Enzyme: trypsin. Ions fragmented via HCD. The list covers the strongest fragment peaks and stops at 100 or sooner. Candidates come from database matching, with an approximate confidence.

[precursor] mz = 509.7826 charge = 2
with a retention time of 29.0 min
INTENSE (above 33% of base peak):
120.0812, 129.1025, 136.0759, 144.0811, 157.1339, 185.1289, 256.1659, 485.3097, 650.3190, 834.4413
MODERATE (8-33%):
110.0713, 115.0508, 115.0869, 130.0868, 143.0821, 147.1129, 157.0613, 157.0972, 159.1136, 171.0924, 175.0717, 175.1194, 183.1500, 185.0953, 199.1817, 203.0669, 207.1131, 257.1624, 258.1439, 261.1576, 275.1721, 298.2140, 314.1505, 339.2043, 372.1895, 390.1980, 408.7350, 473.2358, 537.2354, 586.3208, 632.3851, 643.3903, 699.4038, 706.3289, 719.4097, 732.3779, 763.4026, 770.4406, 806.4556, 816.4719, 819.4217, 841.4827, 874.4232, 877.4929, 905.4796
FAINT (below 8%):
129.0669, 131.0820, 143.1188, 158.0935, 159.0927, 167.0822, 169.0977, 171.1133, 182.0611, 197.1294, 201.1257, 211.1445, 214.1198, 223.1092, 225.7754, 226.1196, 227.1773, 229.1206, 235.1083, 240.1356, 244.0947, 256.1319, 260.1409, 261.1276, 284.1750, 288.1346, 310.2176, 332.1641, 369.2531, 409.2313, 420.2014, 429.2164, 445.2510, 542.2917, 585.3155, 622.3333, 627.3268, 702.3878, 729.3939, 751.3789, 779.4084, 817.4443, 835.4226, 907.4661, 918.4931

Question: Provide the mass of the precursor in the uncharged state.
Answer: It is 1017.551 Da, since (m/z − 1.00728) × 2 gives that value.

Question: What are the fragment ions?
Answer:
147.1129 y1 +K
261.1576 y2 +N
390.1980 y3 +E
537.2354 y4 +M(ox)
650.3190 y5 +L
763.4026 y6 +L
834.4413 y7 +A
905.4796 y8 +A
185.1289 b2 +LA
256.1659 b3 +A
369.2531 b4 +L
129.1025 y1-H2O
130.0868 y1-NH3
372.1895 y3-H2O
473.2358 y4-CH4SO
586.3208 y5-CH4SO
699.4038 y6-CH4SO
770.4406 y7-CH4SO
841.4827 y8-CH4SO
157.1339 a2
298.2140 int. ALL
445.2510 int. ALLM(ox)

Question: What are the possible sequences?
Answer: LAALLM(ox)ENK 0.99

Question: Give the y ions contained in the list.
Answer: y1, y2, y3, y4, y5, y6, y7 and y8.

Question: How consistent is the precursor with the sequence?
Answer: Against the calculated m/z of 509.7837, the error is -2.2 ppm.

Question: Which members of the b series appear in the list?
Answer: b2, b3 and b4.